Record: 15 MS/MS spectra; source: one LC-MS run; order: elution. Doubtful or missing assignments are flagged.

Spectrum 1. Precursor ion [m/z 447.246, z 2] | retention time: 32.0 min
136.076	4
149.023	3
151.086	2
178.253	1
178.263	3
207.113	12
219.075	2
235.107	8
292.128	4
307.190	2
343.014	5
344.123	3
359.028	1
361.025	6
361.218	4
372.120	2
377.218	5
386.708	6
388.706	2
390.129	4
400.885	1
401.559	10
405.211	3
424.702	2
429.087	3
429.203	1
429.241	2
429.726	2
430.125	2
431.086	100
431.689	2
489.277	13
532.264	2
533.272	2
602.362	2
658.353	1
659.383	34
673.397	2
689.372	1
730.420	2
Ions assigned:
136.08 → Imm-Y
207.11 → a2
235.11 → b2
292.13 → b3
361.22 → y3
377.22 → a4
388.71 → b7(2+)
405.21 → b4
489.28 → y4
533.27 → b5
602.36 → y5
659.38 → y6
689.37 → b6
730.42 → y7
Ranked matches:
  YAGLQRSV, 0.99
Theoretical neutral mass: 892.4767 Da

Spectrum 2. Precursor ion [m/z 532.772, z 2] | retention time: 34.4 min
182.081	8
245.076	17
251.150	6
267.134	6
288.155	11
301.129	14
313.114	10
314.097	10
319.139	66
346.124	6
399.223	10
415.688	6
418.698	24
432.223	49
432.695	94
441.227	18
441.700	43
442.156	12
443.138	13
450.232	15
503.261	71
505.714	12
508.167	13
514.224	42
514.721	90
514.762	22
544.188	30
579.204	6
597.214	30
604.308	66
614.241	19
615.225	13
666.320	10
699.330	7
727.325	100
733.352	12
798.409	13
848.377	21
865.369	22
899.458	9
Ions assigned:
267.13 → y2
441.23 → b9-18(2+)
450.23 → b9(2+)
798.41 → b8
899.46 → b9
Ranked matches:
  VSRPEAGTTF, 0.60
  another sequence or form, 0.40

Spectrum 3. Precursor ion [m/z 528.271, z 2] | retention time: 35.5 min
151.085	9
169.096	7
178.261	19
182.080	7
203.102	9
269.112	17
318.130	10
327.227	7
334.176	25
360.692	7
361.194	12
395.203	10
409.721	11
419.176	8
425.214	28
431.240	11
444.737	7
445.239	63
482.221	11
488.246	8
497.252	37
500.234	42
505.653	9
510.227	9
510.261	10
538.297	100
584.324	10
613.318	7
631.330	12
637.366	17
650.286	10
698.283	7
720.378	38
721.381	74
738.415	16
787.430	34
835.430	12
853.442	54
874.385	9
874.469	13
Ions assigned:
182.08 → y1
203.10 → b2
269.11 → y2
318.13 → b3
361.19 → y6-17(2+)
419.18 → b4
425.21 → y3
500.23 → b5-18
538.30 → y4
613.32 → b6-18
631.33 → b6
637.37 → y5
721.38 → y6-17
738.42 → y6
787.43 → b7
835.43 → y7-18
853.44 → y7
874.47 → b8
Ranked matches:
  TTDTVIRSY, 0.99
Theoretical neutral mass: 1054.5295 Da

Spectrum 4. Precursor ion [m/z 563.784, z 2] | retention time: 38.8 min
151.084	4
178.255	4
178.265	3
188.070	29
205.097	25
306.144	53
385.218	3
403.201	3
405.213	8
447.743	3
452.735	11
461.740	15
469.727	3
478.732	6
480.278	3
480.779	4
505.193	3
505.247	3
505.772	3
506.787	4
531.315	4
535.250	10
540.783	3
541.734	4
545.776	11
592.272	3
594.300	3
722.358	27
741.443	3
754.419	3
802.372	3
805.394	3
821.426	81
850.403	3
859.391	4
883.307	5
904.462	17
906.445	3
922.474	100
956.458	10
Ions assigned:
205.10 → y1
306.14 → y2
405.21 → y3
452.74 → b10-18(2+)
461.74 → b10(2+)
469.73 → y9-18(2+)
478.73 → y9(2+)
505.25 → b6-18
594.30 → b7
722.36 → b8
821.43 → b9
904.46 → b10-18
922.47 → b10
956.46 → y9
Ranked matches:
  VAGSAHAQVTW, 0.99
Theoretical neutral mass: 1125.5567 Da

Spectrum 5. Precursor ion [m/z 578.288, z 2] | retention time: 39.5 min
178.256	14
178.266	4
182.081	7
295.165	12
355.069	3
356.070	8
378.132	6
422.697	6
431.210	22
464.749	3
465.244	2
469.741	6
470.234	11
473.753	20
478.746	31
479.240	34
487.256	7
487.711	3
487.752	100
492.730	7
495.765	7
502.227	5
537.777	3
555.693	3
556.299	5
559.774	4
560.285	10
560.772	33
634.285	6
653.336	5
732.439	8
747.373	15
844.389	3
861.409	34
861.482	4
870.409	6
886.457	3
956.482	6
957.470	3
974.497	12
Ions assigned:
182.08 → y1
295.17 → y2
378.13 → b3
422.70 → b7-17(2+)
431.21 → b7(2+)
478.75 → b8-18(2+)
479.24 → b8-17(2+)
487.75 → b8(2+)
495.77 → y8-18(2+)
634.29 → b5
747.37 → b6
844.39 → b7-17
861.41 → b7
956.48 → b8-18
957.47 → b8-17
974.50 → b8
Ranked matches:
  M[Oxidation]TEKQLNLY, 0.99
Theoretical neutral mass: 1154.5642 Da

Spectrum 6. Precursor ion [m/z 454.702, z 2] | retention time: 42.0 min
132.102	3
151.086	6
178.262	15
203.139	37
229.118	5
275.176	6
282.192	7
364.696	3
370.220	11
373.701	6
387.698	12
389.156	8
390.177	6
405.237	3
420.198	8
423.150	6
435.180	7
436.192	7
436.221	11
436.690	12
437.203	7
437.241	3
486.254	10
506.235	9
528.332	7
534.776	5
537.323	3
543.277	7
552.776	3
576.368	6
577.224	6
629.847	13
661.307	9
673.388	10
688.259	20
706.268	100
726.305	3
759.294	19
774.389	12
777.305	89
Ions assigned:
132.10 → y1
203.14 → y2
423.15 → b4
486.25 → y5
543.28 → y6
577.22 → b6
688.26 → b7-18
706.27 → b7
759.29 → b8-18
777.31 → b8
Ranked matches:
  YSDGPGEAL, 0.99
Theoretical neutral mass: 907.3923 Da

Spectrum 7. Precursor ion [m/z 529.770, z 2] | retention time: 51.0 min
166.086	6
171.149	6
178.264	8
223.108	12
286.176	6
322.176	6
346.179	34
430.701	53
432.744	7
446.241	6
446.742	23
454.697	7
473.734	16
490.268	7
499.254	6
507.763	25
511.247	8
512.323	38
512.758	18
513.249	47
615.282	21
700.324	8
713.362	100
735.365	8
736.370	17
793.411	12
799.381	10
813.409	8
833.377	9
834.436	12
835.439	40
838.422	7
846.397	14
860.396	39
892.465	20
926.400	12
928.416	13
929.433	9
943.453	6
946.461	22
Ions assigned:
166.09 → y1
171.15 → a2
346.18 → b3
430.70 → y7(2+)
713.36 → y6
860.40 → y7
Ranked matches:
  VVM[Oxidation]PIAHEF, 0.90
Theoretical neutral mass: 1057.5267 Da

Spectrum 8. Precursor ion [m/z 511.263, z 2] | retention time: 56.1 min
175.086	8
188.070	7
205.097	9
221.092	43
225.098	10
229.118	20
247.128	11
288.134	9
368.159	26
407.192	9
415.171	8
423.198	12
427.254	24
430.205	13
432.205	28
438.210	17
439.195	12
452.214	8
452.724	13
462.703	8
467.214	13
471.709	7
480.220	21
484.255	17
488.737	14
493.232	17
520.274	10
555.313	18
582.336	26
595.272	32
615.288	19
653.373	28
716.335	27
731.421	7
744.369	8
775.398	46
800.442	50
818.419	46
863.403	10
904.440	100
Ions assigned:
229.12 → y2-18
247.13 → y2
427.25 → b4
467.21 → y4
555.31 → b5
595.27 → y5
775.40 → b7
904.44 → b8
Ranked matches:
  LLAEQGYEV, 0.99
Theoretical neutral mass: 1020.5128 Da

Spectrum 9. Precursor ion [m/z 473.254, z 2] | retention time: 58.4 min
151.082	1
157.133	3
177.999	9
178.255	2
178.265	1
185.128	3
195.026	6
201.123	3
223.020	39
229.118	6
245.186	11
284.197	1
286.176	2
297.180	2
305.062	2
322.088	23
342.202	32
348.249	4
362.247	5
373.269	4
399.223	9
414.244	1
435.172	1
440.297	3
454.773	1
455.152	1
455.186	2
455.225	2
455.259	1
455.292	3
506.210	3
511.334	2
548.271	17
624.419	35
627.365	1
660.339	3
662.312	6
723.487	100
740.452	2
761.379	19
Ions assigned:
157.13 → a2
185.13 → b2
284.20 → b3
440.30 → b4
506.21 → y5
662.31 → y6
761.38 → y7
Ranked matches:
  AIVREGDSV, 0.90
Theoretical neutral mass: 944.4927 Da

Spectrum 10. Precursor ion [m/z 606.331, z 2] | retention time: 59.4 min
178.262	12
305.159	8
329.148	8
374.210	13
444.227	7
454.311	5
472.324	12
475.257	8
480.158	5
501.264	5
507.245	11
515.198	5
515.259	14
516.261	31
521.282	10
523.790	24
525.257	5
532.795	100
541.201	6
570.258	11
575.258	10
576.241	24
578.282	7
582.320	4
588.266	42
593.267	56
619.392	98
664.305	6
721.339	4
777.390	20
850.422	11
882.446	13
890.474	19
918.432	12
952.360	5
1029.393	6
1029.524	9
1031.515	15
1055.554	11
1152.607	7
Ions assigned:
305.16 → y2-17
454.31 → internal ALIR
523.79 → b9(2+)
575.26 → b5-18
576.24 → b5-17
593.27 → b5
619.39 → y5
664.31 → b6
777.39 → b7
890.47 → b8
1055.55 → y9
Ranked matches:
  RSFSDALIRF, 0.99
Theoretical neutral mass: 1210.6459 Da

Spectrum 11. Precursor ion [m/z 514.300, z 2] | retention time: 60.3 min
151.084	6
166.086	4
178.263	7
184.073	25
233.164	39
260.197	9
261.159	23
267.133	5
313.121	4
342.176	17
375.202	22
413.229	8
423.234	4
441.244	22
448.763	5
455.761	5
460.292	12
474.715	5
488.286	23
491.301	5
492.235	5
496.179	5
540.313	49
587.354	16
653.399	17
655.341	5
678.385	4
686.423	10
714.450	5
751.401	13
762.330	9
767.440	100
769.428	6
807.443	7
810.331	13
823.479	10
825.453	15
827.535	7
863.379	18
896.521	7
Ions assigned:
233.16 → a2
261.16 → b2
342.18 → y3
375.20 → b3
423.23 → y4-18
441.24 → y4
455.76 → b8(2+)
460.29 → a4
488.29 → b4
540.31 → y5
587.35 → b5
653.40 → y6
686.42 → b6
767.44 → y7
823.48 → b7
Ranked matches:
  FINIVVHSV, 0.99
Theoretical neutral mass: 1026.5862 Da
Further peaks fit a co-eluting peptide: AEINNIIKI, charge 2, m/z 514.31; its peaks: y2 260.20, b6 655.34, y6 714.45, y7 827.54, b8 896.52

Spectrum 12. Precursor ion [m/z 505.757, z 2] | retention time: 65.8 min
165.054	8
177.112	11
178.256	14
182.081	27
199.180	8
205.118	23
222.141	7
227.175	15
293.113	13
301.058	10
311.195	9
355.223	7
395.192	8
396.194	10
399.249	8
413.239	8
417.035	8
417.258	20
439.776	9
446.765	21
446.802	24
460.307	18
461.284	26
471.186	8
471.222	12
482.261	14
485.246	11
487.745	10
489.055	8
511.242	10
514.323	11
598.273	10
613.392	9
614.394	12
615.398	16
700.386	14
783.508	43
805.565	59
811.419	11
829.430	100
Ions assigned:
182.08 → y1
199.18 → a2
227.18 → b2
293.11 → y2-18
413.24 → b4
482.26 → b5-18
511.24 → y4
598.27 → y5
700.39 → b7
811.42 → b8-18
829.43 → b8
Ranked matches:
  LLDASSLEY, 0.99
Theoretical neutral mass: 1009.4968 Da

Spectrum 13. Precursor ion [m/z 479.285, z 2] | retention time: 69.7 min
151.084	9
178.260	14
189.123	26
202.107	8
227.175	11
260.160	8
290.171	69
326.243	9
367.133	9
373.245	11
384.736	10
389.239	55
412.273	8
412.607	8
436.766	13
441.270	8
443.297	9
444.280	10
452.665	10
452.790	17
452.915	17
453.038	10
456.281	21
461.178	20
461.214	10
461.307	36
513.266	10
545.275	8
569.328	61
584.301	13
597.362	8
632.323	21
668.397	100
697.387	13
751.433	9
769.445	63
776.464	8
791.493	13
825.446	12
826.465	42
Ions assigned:
189.12 → y2
227.18 → b2
290.17 → y3
326.24 → b3
389.24 → y4
441.27 → b4
569.33 → b5
632.32 → y6
668.40 → b6
751.43 → b7-18
769.45 → b7
826.47 → b8
Ranked matches:
  ILVDQVTGI, 0.99
Theoretical neutral mass: 956.5542 Da

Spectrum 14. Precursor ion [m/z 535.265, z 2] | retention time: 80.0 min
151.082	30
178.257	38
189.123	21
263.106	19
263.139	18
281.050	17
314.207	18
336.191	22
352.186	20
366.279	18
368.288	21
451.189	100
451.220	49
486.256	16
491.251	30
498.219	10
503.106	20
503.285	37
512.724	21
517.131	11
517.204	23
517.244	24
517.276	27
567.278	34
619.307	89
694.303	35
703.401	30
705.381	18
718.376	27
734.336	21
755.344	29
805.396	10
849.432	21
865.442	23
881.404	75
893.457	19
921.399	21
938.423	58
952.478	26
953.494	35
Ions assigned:
189.12 → y2
263.14 → b2
336.19 → y3
451.22 → y4
491.25 → b4
619.31 → b5
694.30 → y6
734.34 → b6
881.40 → b7
921.40 → b8-17
938.42 → b8
Ranked matches:
  YVLDQDFGL, 0.99
Theoretical neutral mass: 1068.5128 Da
Further peaks fit a co-eluting peptide: ILFESQFSV, charge 2, m/z 535.28; its peaks: y3 352.19, b4 503.29, y5 567.28, b6 718.38, b7 865.44, b8 952.48

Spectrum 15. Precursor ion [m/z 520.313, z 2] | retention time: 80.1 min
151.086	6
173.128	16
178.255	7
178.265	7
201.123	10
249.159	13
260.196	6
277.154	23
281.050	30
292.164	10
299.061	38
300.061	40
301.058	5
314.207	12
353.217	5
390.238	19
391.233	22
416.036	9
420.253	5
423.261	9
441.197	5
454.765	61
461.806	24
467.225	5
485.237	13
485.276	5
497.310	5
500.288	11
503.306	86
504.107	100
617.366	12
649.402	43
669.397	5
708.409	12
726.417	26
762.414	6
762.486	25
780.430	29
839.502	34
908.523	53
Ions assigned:
173.13 → a2
201.12 → b2
260.20 → y2
314.21 → b3
353.22 → b4-18
391.23 → internal VYK
420.25 → y7(2+)
423.26 → y3
454.77 → b8(2+)
467.23 → internal GFVY
500.29 → b5-18
617.37 → b6
669.40 → y5
726.42 → y6
762.41 → b7-18
780.43 → b7
839.50 → y7
908.52 → b8
Ranked matches:
  SLLGFVYKL, 0.99
Theoretical neutral mass: 1038.6114 Da

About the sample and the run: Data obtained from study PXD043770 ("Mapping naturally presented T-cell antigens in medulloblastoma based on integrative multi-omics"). Organism: Homo sapiens. Immunopeptidomics atlas of medulloblastoma: HLA class I and class II peptides were immunoprecipitated from tumors of patients and sequenced by LC-MS/MS to find tumor-associated antigens, compared against a benign immunopeptidome database and integrated with transcriptomic and epigenetic data. Each tumor gives HLA class I and, for some, class II eluates, often with repeated injections. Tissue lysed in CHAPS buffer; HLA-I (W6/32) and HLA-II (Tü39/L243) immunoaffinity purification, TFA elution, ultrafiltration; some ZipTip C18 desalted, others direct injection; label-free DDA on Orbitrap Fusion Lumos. No protease step here; the peptides were measured undigested. These are CID spectra acquired on Orbitrap Fusion Lumos.